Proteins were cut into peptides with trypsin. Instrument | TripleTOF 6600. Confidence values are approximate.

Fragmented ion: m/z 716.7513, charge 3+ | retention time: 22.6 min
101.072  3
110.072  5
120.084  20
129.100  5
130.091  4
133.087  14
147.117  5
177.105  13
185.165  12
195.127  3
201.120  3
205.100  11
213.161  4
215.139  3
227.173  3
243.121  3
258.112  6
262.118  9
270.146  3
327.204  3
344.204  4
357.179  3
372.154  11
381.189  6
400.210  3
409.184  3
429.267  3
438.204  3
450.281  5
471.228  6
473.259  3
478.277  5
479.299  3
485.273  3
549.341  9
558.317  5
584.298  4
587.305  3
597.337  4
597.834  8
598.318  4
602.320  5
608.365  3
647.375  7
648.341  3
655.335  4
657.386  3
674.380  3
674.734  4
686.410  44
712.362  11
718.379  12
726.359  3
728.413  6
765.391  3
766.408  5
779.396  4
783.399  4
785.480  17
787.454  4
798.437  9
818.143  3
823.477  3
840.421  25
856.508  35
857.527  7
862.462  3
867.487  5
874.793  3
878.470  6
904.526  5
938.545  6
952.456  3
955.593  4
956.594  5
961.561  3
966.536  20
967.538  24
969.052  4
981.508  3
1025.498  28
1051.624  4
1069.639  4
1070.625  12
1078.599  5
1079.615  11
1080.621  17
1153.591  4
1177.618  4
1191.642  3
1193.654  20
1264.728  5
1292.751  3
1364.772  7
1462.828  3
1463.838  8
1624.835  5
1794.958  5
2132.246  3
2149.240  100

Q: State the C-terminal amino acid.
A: Lysine (K).

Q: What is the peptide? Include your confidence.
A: VLDAVRGSPAINVAVHVFRK
Estimated probability: 0.99
Alternatives: none

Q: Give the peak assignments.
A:
110.07: Imm-H
185.17: a2
213.16: b2
327.20: INV internal
450.28: y3
549.34: y4
597.34: b12^2+
686.41: y5
785.48: y6
798.44: b8
856.51: y7
878.47: b9-17
938.55: y8-17
955.59: y8
966.54: b10
967.54: b10 iso1
1051.62: a11
1069.64: y9
1079.62: b11
1193.65: b12
1292.75: b13
1462.83: b15
Probably co-isolated: GFGFGQGAGALVHSE/2 at m/z 717.34, with b3 262.12, y3 372.15, b4 409.18, y7 712.36, y8 783.40, y9 840.42, y11 1025.50